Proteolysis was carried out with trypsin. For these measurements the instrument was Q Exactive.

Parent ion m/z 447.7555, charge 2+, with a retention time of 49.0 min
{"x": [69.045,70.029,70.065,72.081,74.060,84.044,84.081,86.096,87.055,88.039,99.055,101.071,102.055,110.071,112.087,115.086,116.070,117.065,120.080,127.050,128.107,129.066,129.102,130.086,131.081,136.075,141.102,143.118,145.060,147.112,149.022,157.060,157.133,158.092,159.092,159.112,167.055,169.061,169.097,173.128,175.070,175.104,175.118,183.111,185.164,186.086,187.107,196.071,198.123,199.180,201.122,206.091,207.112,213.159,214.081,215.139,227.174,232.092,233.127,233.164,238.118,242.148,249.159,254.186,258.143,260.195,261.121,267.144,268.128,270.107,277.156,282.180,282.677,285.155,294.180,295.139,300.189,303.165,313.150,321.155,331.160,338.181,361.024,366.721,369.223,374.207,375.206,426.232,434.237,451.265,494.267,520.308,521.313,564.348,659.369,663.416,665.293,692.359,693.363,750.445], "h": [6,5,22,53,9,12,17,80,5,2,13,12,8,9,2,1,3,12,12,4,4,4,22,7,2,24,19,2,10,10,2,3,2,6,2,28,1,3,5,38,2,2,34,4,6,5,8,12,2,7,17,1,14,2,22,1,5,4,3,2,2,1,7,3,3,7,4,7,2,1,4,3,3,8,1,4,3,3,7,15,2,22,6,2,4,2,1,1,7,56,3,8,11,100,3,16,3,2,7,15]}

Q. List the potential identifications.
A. GSSVILYR
Confidence in the match: secure

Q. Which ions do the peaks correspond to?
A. {"y1+ +R": 175.118, "y2+ +Y": 338.181, "y3+ +L": 451.265, "y4+ +I": 564.348, "y4++": 282.677, "y5+ +V": 663.416, "y6+ +S": 750.445, "b2+ +GS": 145.060, "b3+ +S": 232.092, "b4+ +V": 331.160, "y1-NH3+": 158.092, "y2-NH3+": 321.155, "y3-NH3+": 434.237, "y6-H2O++": 366.721, "b2-H2O+": 127.050, "b3-H2O+": 214.081, "b4-H2O+": 313.150, "b5-H2O+": 426.232, "a2+": 117.065, "a4+": 303.165, "int. SS-H2O": 157.060, "int. SV-CO": 159.112, "int. SV-H2O": 169.097, "int. SS": 175.070, "int. VI-CO": 185.164, "int. SV": 187.107, "int. IL-CO": 199.180, "int. VI": 213.159, "int. IL": 227.174, "int. LY-CO": 249.159, "int. LY": 277.156, "int. SVI-H2O": 282.180, "int. SVI": 300.189, "imm. V": 72.081, "imm. L/I": 86.096, "imm. R-NH3": 112.087, "imm. Y": 136.075}

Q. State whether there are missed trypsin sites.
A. Missed cleavages: none.